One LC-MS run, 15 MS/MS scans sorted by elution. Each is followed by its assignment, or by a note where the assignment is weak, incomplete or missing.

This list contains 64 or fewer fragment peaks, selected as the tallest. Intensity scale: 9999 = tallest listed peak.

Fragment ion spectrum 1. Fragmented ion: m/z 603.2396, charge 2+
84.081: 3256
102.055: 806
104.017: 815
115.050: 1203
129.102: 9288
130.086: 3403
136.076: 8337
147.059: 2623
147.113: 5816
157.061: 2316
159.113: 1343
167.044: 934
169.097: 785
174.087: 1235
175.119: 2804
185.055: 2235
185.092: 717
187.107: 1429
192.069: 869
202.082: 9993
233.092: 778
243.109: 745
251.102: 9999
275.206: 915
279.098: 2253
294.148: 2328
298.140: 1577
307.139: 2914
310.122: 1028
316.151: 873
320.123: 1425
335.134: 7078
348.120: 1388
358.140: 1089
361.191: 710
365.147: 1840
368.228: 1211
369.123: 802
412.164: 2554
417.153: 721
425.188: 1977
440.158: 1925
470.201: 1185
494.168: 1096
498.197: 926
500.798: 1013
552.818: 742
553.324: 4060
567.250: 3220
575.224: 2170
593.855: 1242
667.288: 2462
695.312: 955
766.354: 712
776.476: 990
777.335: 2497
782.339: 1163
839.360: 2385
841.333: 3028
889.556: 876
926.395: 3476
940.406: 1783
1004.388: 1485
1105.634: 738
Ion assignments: 202.082 is b_2, 129.102 is y_1-H2O, 136.076 is Y immonium, 147.113 is y_1, 130.086 is y_1-NH3, 84.081 is K-NH3 immonium, 841.333 is y_6, 777.335 is y_6-CH4SO, 667.288 is y_5, 294.148 is y_2, 185.055 is b_2-NH3, 425.188 is y_3, 365.147 is b_3, 940.406 is y_7-CH4SO, 348.120 is b_3-NH3, 174.087 is a_2, 417.153 is int C(+71.04)NQ, 361.191 is y_3-CH4SO
Call: SNYC(+71.04)NQMM(+15.99)K
Confidence: 95%
PTMs: propionamide on C4 and oxidation on M8 | Chemical formula: C47H76N14O17S3 | Precursor neutral mass: 1204.465 Da | Residues whose order the peaks leave open: S1-N2, N5-Q6

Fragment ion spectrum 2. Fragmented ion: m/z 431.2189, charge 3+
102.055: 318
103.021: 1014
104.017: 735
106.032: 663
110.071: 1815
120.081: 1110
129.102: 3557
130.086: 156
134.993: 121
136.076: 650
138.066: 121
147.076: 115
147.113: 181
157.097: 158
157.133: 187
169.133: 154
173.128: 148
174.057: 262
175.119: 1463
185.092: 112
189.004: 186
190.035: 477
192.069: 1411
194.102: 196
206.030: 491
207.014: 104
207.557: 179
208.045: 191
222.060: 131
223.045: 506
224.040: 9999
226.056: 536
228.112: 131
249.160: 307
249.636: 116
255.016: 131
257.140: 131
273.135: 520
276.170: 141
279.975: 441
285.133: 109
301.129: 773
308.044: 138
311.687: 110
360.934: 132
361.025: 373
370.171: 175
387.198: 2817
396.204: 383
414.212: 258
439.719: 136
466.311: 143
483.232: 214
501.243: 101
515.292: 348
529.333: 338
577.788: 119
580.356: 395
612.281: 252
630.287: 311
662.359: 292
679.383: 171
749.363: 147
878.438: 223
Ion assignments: 387.198 is y_3, 110.071 is H immonium, 175.119 is y_1, 120.081 is F immonium, 301.129 is b_2, 273.135 is a_2, 396.204 is y_6(2+), 515.292 is y_4, 102.055 is E immonium, 630.287 is b_5, 662.359 is y_5, 414.212 is b_3, 612.281 is b_5-H2O, 878.438 is y_7, 483.232 is b_4-H2O, 194.102 is y_3(2+), 370.171 is y_3-NH3, 439.719 is y_7(2+), 249.636 is y_4-NH3(2+), 501.243 is b_4
Call: H(+15.99)FLSEFKPDR
Confidence: 50%
Precursor neutral mass: 1290.635 Da

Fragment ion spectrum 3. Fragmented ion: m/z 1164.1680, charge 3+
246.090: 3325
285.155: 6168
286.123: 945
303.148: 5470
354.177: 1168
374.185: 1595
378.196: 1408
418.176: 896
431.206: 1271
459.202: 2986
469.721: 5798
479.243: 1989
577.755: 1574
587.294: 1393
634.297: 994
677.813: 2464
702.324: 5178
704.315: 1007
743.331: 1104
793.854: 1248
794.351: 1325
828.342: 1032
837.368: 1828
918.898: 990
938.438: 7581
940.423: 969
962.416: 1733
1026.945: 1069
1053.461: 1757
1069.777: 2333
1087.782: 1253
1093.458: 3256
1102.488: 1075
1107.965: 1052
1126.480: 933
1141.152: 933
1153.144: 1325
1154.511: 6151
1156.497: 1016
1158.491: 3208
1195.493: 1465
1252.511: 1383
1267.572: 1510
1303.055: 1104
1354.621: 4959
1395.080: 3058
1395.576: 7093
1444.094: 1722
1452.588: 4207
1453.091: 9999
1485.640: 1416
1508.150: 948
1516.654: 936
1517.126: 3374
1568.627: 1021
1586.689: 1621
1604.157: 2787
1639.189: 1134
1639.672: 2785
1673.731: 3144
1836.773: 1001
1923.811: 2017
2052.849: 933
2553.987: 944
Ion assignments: 1453.091 is y_25(2+) iso1, 938.438 is y_8, 1395.576 is y_24(2+), 285.155 is b_3, 1154.511 is y_10, 469.721 is y_8(2+), 303.148 is int C(+71.04)K, 1354.621 is y_12, 1452.588 is y_25(2+), 246.090 is int AC(+71.04), 1158.491 is prec-NH3(3+), 1673.731 is y_15, 459.202 is b_4, 677.813 is y_12(2+), 1923.811 is y_17, 479.243 is y_5, 837.368 is y_15(2+), 1053.461 is y_9, 962.416 is y_17(2+), 1444.094 is y_25-NH3(2+), 1586.689 is y_14, 374.185 is y_7-NH3(2+), 577.755 is y_10(2+), 1267.572 is y_11, 1195.493 is y_20(2+), 1485.640 is y_13, 378.196 is y_4, 587.294 is b_5, 1252.511 is y_21(2+), 794.351 is y_14(2+) iso1, 431.206 is a_4, 793.854 is y_14(2+), 1639.189 is y_28(2+), 743.331 is y_13(2+), 1303.055 is y_22(2+), 1026.945 is y_18(2+), 1836.773 is y_16, 634.297 is y_11(2+), 918.898 is y_16(2+), 1508.150 is y_26-NH3(2+), 1516.654 is y_26(2+), 2052.849 is y_18
Call: NVAC(+71.04)KNGQTNC(+71.04)YQ(+0.98)SYSTMSITDC(+71.04)RETGSSK
Confidence: 45%
Could also be: NVAC(+71.04)KNGQTN(+0.98)C(+71.04)YQSYSTMSITDC(+71.04)RETGSSK (35%); NVAC(+71.04)KN(+0.98)GQTNC(+71.04)YQSYSTMSITDC(+71.04)RETGSSK (15%)
These differ only in where the modification sits.
Precursor neutral mass: 3489.482 Da

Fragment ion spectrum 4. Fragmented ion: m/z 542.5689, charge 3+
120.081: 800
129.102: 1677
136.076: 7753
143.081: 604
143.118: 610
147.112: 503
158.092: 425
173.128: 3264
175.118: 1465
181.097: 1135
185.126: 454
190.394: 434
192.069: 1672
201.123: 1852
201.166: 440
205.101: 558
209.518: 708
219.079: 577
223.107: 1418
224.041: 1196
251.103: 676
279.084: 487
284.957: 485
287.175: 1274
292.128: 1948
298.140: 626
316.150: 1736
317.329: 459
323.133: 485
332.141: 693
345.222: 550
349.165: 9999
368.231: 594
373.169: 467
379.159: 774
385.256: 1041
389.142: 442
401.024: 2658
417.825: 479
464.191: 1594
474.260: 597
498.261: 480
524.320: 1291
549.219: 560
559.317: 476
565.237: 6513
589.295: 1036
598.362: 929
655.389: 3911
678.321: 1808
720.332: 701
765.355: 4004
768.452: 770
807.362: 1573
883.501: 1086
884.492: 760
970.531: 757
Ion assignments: 349.165 is y_2, 136.076 is Y immonium, 565.237 is y_4, 765.355 is y_6, 173.128 is int SI-CO, 292.128 is b_2, 201.123 is int SI, 678.321 is y_5, 464.191 is y_3, 175.118 is y_1, 223.107 is int SY-CO, 379.159 is b_3, 332.141 is y_2-NH3, 251.103 is int SY, 219.079 is int MS, 158.092 is y_1-NH3
Call: YQSYSTMSITDC(+71.04)R
Confidence: 99%
PTMs: propionamide on C12 | Chemical formula: C67H104N18O25S2 | Precursor neutral mass: 1624.685 Da | Residues whose order the peaks leave open: Y1-Q2, Y4-M7

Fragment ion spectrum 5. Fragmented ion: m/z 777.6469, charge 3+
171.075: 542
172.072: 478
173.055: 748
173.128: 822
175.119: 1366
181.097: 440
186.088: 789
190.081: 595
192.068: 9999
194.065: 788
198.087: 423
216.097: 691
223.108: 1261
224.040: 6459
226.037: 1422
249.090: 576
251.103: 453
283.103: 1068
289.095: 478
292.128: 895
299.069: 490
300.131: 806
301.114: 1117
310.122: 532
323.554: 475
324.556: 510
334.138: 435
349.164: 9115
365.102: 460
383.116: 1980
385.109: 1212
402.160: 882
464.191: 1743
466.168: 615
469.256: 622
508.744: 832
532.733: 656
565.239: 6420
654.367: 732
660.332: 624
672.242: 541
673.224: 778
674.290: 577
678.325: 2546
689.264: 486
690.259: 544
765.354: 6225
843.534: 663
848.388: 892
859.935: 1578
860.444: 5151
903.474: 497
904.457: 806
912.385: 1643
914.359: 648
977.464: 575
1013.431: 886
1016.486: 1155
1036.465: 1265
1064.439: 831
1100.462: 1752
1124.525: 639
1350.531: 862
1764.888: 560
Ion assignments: 349.164 is y_2, 565.239 is y_4, 765.354 is y_6, 678.325 is y_5, 1100.462 is y_9, 464.191 is y_3, 912.385 is y_7, 175.119 is y_1, 1036.465 is y_9-CH4SO, 223.108 is int SY-CO, 301.114 is b_3, 283.103 is b_3-H2O, 292.128 is int YQ, 848.388 is y_7-CH4SO, 1013.431 is y_8, 402.160 is b_4, 186.088 is int GQ, 673.224 is b_6-NH3, 173.055 is b_2, 216.097 is int TN, 249.090 is int TM(+15.99), 672.242 is b_6-H2O, 289.095 is int NC(+71.04), 251.103 is int SY, 198.087 is int TN-H2O
Call: N(+0.98)GQTNC(+71.04)YQSYSTM(+15.99)SITDC(+71.04)R
Confidence: 85%
Could also be: NGQ(+0.98)TNC(+71.04)YQSYSTM(+15.99)SITDC(+71.04)R (5%)
These differ only in where the modification sits.
PTMs: deamidation on N1, propionamide on C6, oxidation on M13 and propionamide on C18 | Chemical formula: C92H143N27O38S3 | Precursor neutral mass: 2329.919 Da | Residues whose order the peaks leave open: N1-G2, N5-Y10

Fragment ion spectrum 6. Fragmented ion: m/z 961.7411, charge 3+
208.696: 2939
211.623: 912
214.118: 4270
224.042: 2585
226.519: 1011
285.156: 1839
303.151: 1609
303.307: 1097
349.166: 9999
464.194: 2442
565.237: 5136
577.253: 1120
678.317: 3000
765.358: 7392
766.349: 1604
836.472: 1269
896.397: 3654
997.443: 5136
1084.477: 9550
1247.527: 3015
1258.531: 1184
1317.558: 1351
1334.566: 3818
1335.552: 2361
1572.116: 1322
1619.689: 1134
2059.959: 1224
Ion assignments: 349.166 is y_2, 1084.477 is b_10, 765.358 is y_6, 565.237 is y_4, 997.443 is y_8, 214.118 is b_2, 1334.566 is y_11, 896.397 is y_7, 1247.527 is y_10, 678.317 is y_5, 464.194 is y_3, 1335.552 is y_22(2+), 285.156 is b_3, 303.151 is int C(+71.04)K, 1317.558 is y_11-NH3, 1258.531 is b_11
Call: NVAC(+71.04)KNGQTN(-17.03)C(+71.04)YQSYSTMSITDC(+71.04)R
Confidence: 25%
Could also be: NVAC(+71.04)KN(-17.03)GQTNC(+71.04)YQSYSTMSITDC(+71.04)R (25%); NVAC(+71.04)KNGQ(-17.03)TNC(+71.04)YQSYSTMSITDC(+71.04)R (15%); NVAC(+71.04)KNGQTNC(+71.04)YQ(-17.03)SYSTMSITDC(+71.04)R (5%)
These differ only in where the modification sits.
Precursor neutral mass: 2882.201 Da

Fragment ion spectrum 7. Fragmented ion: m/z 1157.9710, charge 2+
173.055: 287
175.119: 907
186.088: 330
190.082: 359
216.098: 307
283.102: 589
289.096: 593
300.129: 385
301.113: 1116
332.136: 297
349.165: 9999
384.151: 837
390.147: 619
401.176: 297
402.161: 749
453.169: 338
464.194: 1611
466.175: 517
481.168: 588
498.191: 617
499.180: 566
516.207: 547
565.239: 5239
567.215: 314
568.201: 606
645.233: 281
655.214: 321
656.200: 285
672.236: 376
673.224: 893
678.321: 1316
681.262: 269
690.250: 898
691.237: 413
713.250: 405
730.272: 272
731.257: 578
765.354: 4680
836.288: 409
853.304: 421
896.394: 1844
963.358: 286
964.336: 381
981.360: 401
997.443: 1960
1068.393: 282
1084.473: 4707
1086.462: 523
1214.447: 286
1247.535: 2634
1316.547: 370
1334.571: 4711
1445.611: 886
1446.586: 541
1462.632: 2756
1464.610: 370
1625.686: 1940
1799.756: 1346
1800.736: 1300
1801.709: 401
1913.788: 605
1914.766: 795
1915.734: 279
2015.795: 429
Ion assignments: 349.165 is y_2, 565.239 is y_4, 1334.571 is y_11, 1084.473 is y_9, 765.354 is y_6, 1462.632 is y_12, 1247.535 is y_10, 997.443 is y_8, 1625.686 is y_13, 896.394 is y_7, 464.194 is y_3, 678.321 is y_5, 301.113 is b_3, 175.119 is y_1, 690.250 is b_6, 673.224 is b_6-NH3, 1445.611 is y_12-NH3, 384.151 is b_4-H2O, 402.161 is b_4, 390.147 is int TNC(+71.04), 498.191 is b_5-H2O, 1913.788 is y_15, 289.096 is int NC(+71.04), 283.102 is b_3-H2O, 499.180 is b_5-NH3, 516.207 is b_5, 466.175 is int C(+71.04)YQ, 853.304 is b_7, 836.288 is b_7-NH3, 981.360 is b_8, 964.336 is b_8-NH3, 672.236 is b_6-H2O, 1316.547 is y_11-H2O, 186.088 is int GQ, 216.098 is int TN, 332.136 is y_2-NH3, 401.176 is int GQTN, 173.055 is b_2, 1214.447 is b_10-NH3, 963.358 is b_8-H2O, 1068.393 is b_9
Call: N(+0.98)GQTNC(+71.04)YQSYSTMSITDC(+71.04)R
Confidence: 90%
PTMs: deamidation on N1, propionamide on C6 and propionamide on C18 | Chemical formula: C92H143N27O37S3 | Precursor neutral mass: 2313.927 Da | Residues whose order the peaks leave open: N1-G2

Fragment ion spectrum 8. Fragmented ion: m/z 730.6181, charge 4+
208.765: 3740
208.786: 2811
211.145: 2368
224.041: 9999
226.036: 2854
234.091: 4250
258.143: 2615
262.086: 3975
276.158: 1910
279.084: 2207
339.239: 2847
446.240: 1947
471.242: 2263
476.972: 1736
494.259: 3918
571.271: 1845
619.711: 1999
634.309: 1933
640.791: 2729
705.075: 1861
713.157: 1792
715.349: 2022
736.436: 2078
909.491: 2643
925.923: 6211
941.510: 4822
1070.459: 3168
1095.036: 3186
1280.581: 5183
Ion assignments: 925.923 is y_16(2+), 1280.581 is y_11, 941.510 is b_8, 234.091 is a_2, 262.086 is b_2, 494.259 is y_4, 1095.036 is y_19(2+), 1070.459 is y_9, 339.239 is int PIK, 640.791 is y_11(2+), 258.143 is y_2-H2O, 211.145 is int LP, 276.158 is y_2, 571.271 is int PESEK
Call: SC(+71.04)KDLLPIKPESEKPISENMDAFEK
Confidence: 90%
PTMs: propionamide on C2 | Chemical formula: C127H207N31O43S2 | Precursor neutral mass: 2918.443 Da | Residues whose order the peaks leave open: S1-C2, K3-L6, P7-I8, P10-K14, P15-I16, S17-D21, A22-F23, E24-K25

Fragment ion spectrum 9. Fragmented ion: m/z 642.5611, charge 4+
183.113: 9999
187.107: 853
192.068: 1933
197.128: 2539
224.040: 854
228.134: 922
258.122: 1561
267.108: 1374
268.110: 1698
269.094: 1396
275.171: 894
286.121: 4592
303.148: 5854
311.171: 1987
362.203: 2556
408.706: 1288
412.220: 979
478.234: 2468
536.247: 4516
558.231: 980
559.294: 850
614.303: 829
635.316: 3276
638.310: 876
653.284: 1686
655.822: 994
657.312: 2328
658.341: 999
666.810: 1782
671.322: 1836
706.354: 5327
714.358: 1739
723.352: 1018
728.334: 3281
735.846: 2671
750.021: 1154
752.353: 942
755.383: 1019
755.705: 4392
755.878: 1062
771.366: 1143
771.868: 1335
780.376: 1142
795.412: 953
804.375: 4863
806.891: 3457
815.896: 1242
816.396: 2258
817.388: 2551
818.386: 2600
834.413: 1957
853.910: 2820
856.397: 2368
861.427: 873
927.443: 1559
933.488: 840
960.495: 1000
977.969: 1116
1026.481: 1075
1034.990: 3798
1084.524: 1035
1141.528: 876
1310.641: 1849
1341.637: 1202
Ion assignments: 303.148 is b_2, 706.354 is y_6, 804.375 is y_14(2+), 286.121 is b_2-NH3, 536.247 is y_4, 755.705 is y_20(3+), 1034.990 is y_18(2+), 635.316 is y_5, 853.910 is y_15(2+), 735.846 is y_13(2+), 818.386 is y_7-NH3 iso1, 362.203 is y_3, 817.388 is y_7-NH3, 197.128 is int PV, 657.312 is b_11(2+), 816.396 is y_7-H2O, 311.171 is int PVN, 834.413 is y_7, 671.322 is y_12(2+), 714.358 is b_6, 927.443 is y_16(2+), 267.108 is int HE, 408.706 is y_7-H2O(2+), 1341.637 is y_12, 977.969 is y_17(2+), 1026.481 is y_18-NH3(2+), 1084.524 is y_19(2+), 723.352 is y_19(3+), 960.495 is b_8, 412.220 is int PVNT, 228.134 is int VQ, 275.171 is y_2, 638.310 is prec-NH3(4+), 1141.528 is y_10, 861.427 is b_7, 933.488 is y_8
Call: C(+71.04)KPVNTFVHESLADVQAVC(+71.04)SQK with a sodium ion in place of a proton (+21.982 Da); the site is not settled
Confidence: 90%
Precursor neutral mass: 2566.215 Da

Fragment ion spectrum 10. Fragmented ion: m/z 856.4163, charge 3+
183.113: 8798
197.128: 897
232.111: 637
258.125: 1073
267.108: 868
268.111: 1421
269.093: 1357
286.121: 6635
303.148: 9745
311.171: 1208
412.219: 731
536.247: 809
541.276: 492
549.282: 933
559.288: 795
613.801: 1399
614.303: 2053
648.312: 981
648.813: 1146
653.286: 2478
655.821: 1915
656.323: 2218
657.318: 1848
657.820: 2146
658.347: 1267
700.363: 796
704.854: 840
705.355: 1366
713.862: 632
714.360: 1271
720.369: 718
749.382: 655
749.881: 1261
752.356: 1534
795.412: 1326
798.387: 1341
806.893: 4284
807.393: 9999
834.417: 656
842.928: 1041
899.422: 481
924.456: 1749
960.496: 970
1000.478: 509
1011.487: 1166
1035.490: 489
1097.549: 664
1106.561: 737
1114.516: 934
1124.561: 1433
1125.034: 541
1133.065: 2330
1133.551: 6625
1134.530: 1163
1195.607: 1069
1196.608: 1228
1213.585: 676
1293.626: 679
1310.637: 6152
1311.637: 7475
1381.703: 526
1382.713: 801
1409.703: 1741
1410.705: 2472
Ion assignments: 303.148 is b_2, 286.121 is b_2-NH3, 1410.705 is b_12-NH3 iso1, 657.820 is b_11(2+) iso1, 614.303 is b_10(2+) iso1, 657.318 is b_11(2+), 1409.703 is b_12-NH3, 613.801 is b_10(2+), 705.355 is b_12-NH3(2+), 714.360 is b_6, 311.171 is int PVN, 648.813 is b_11-NH3(2+), 648.312 is b_11-H2O(2+), 960.496 is b_8, 549.282 is b_9(2+), 704.854 is b_12-H2O(2+), 536.247 is y_4, 559.288 is int PVNTF, 412.219 is int PVNT, 1097.549 is b_9, 834.417 is y_7, 749.382 is b_13(2+), 713.862 is b_12(2+)
Call: C(+71.04)KPVNTFVHESLADVQAVC(+71.04)SQK with a sodium ion in place of a proton (+21.982 Da) (unlocalised)
Confidence: 40%
Precursor neutral mass: 2566.227 Da

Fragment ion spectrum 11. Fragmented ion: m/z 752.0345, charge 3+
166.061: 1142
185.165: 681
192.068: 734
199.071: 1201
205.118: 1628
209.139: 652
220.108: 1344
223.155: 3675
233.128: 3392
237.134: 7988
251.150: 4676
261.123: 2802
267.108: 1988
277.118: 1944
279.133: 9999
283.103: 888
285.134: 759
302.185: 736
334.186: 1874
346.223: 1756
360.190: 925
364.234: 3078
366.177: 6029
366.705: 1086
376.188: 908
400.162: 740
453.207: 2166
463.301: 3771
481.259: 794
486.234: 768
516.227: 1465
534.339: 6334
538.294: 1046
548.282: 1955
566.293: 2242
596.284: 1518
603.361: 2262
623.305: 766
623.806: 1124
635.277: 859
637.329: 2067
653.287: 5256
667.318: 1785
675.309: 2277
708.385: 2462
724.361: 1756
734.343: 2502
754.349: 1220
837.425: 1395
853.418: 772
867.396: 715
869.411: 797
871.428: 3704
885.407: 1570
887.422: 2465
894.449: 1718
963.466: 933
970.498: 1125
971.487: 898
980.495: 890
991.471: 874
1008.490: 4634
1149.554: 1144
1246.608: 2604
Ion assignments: 534.339 is b_5, 251.150 is b_2, 1008.490 is b_9, 463.301 is b_4, 871.428 is y_8, 223.155 is a_2, 364.234 is b_3, 1246.608 is y_11, 708.385 is b_6, 675.309 is y_6, 334.186 is int PVH, 667.318 is int PVHFDA, 346.223 is b_3-H2O, 894.449 is b_8, 205.118 is y_2, 596.284 is int PVHFD, 837.425 is b_7, 970.498 is y_9, 623.806 is y_11(2+), 360.190 is int YVP, 376.188 is int P(+15.99)YV, 980.495 is a_9, 991.471 is b_9-NH3, 853.418 is y_8-H2O, 400.162 is int HFD
Call: HIIVAC(+71.04)EGNP(+15.99)YVPVHFDASV
Confidence: 55%
Could also be: HIIVAC(+71.04)EGNPYVP(+15.99)VHFDASV (5%)
These differ only in where the modification sits.
Precursor neutral mass: 2253.082 Da

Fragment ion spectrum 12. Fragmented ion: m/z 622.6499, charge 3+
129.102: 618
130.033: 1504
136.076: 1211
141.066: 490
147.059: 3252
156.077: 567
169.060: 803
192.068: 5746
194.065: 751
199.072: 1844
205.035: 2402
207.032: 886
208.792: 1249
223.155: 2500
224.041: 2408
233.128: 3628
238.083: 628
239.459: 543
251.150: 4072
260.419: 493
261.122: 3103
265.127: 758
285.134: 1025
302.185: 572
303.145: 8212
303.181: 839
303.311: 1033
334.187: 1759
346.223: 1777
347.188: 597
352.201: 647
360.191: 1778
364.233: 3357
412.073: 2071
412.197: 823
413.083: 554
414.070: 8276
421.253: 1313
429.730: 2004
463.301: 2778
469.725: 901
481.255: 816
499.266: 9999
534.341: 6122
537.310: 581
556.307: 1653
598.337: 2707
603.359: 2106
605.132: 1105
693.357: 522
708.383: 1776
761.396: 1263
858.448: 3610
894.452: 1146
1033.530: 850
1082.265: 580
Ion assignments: 499.266 is y_4, 303.145 is y_2, 534.341 is b_5, 251.150 is b_2, 233.128 is int PY-CO, 858.448 is y_7, 364.233 is b_3, 261.122 is int PY, 463.301 is b_4, 598.337 is y_5, 223.155 is a_2, 429.730 is y_7(2+), 360.191 is int PYV, 346.223 is b_3-H2O, 708.383 is b_6, 334.187 is int PVH, 761.396 is y_6, 136.076 is Y immonium, 894.452 is b_8, 285.134 is y_2-H2O, 481.255 is y_4-H2O
Call: HIIVAC(+71.04)EGNPYVPVHF
Confidence: 99%
PTMs: propionamide on C6 | Chemical formula: C87H128N22O22S | Precursor neutral mass: 1864.928 Da | Residues whose order the peaks leave open: H1-I2, E7-G8, P13-V14, H15-F16

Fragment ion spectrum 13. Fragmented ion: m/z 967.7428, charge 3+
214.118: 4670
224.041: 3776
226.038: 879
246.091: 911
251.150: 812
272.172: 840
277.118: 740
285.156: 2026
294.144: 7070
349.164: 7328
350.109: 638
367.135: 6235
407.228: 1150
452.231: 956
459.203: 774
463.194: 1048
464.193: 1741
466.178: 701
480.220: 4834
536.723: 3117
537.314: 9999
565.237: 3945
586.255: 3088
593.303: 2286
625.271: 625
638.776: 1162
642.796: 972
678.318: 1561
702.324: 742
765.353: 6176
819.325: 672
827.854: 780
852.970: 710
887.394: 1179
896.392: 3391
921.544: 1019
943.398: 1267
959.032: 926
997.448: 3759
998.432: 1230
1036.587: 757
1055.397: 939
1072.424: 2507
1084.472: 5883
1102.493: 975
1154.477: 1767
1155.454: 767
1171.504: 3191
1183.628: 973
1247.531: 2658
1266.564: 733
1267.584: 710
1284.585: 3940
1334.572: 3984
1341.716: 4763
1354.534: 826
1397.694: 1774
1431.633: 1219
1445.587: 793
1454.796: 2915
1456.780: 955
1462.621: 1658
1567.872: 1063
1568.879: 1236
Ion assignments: 349.164 is y_2, 765.353 is y_6, 1084.472 is y_9, 214.118 is b_2, 1334.572 is y_11, 565.237 is y_4, 997.448 is y_8, 896.392 is y_7, 1247.531 is y_10, 285.156 is b_3, 464.193 is y_3, 1462.621 is y_12, 678.318 is y_5, 887.394 is b_8, 638.776 is b_11(2+), 1102.493 is b_10, 1445.587 is y_12-NH3, 827.854 is b_14(2+), 459.203 is b_4, 702.324 is b_6, 466.178 is int C(+71.04)YQ, 819.325 is b_14-NH3(2+)
Call: NVAC(+71.04)KN(+0.98)GQTNC(+71.04)YQSYSTMSITDC(+71.04)R
Confidence: 95%
PTMs: propionamide on C4, deamidation on N6, propionamide on C11 and propionamide on C23 | Chemical formula: C116H185N35O44S4 | Precursor neutral mass: 2900.207 Da | Residues whose order the peaks leave open: N1-V2, K5-N6, G7-Q8, T9-N10, C23-R24

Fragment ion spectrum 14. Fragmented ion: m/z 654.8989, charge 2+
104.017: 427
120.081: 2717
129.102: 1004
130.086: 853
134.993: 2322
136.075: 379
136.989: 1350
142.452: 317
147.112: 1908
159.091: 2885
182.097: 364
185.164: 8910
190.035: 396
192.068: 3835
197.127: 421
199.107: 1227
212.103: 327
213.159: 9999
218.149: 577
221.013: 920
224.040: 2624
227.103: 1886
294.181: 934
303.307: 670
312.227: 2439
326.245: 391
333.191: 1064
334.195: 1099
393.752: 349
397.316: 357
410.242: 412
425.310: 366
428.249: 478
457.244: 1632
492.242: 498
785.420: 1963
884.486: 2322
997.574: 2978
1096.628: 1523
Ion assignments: 213.159 is b_2, 185.164 is a_2, 997.574 is y_8, 120.081 is F immonium, 312.227 is b_3, 884.486 is y_7, 785.420 is y_6, 147.112 is y_1, 457.244 is y_3, 1096.628 is y_9, 129.102 is y_1-H2O, 294.181 is y_2, 130.086 is y_1-NH3, 492.242 is int NTIY, 428.249 is int LVNT, 326.245 is int LVL, 136.075 is Y immonium, 425.310 is b_4, 397.316 is a_4
Call: VLVLVNTIYFK
Confidence: 99%
PTMs: none | Chemical formula: C65H105N13O15 | Precursor neutral mass: 1307.783 Da | Residues whose order the peaks leave open: V1-L2, N6-I8

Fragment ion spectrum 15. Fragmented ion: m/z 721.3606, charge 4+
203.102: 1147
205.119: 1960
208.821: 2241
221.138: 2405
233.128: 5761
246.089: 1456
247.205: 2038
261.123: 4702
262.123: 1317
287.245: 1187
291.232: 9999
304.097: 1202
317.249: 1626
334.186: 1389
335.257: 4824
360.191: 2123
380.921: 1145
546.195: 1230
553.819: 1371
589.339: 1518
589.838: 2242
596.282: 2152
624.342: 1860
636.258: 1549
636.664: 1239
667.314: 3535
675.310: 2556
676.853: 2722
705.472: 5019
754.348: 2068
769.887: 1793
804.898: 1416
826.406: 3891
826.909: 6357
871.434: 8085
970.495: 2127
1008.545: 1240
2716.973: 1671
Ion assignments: 871.434 is y_8, 826.909 is b_15(2+), 676.853 is b_12(2+), 675.310 is y_6, 589.838 is b_11(2+), 596.282 is int PVHFD, 970.495 is y_9, 360.191 is int PYV, 205.119 is y_2, 769.887 is b_14(2+), 334.186 is int PVH, 1008.545 is b_9, 203.102 is b_2
Call: TTQAN(+0.98)KHIIVAC(+71.04)EGNPYVPVHFDASV
Confidence: 50%
Could also be: TTQ(+0.98)ANKHIIVAC(+71.04)EGNPYVPVHFDASV (30%)
These differ only in where the modification sits.
Precursor neutral mass: 2881.413 Da

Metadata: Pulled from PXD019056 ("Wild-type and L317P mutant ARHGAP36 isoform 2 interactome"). Sample species: Mus musculus. Sample details: strain: NIH-3T3; material: fibroblast cells; treatment: retroviral transduction of ARHGAP36-LAP; time: 24 hours after transduction; medium: DMEM with 10% calf serum; extract: LAP tandem affinity purification (anti-GFP and S-protein beads), on-bead digest. Protease: trypsin.